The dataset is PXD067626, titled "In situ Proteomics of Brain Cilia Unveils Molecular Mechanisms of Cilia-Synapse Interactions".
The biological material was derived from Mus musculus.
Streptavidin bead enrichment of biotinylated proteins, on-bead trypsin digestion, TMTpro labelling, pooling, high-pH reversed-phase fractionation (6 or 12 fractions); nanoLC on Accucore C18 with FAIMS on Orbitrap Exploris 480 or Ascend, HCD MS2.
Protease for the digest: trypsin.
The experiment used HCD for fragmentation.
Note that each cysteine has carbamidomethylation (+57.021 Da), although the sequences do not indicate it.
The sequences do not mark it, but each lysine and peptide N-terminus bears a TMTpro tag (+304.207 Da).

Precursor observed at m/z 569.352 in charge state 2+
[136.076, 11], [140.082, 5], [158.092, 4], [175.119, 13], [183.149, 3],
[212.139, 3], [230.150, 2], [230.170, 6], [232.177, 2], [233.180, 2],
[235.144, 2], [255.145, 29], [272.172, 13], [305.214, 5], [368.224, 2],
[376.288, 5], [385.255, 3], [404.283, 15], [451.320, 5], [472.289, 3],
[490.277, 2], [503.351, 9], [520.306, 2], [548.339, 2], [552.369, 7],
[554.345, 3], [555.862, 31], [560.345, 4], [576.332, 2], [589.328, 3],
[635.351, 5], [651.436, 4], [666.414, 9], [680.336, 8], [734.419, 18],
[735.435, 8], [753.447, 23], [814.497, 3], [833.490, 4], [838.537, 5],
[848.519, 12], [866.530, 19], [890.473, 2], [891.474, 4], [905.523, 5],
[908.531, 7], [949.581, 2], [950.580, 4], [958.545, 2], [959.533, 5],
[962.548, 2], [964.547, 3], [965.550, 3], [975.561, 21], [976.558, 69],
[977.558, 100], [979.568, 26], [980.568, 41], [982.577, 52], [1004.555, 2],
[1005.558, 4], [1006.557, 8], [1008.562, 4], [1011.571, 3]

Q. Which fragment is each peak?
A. y1 +R at 175.119 | y2 +P at 272.172 | y3 +L at 385.255 | y4 +S at 472.289 | y5 +Y at 635.351 | y6 +V at 734.419 | b1 +V at 404.283 | b2 +V at 503.351 | b3 +Y at 666.414 | b4 +S at 753.447 | b5 +L at 866.530 | y1-17 at 158.092 | y2-17 at 255.145 | b4-18 at 735.435 | b5-18 at 848.519 | a1 at 376.288 | a5 at 838.537 | precursor-18^2+ at 560.345 | Imm-Y at 136.076 | whole tag at 305.214

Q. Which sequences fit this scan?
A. VVYSLPR
ID confidence: 99%

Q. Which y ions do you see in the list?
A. y1, y2, y3, y4, y5 and y6.

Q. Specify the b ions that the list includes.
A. b1, b2, b3, b4 and b5.

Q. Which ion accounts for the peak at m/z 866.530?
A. mz=866.530; ion=b5; description=the first 5 residues (VVYSL), charge 1+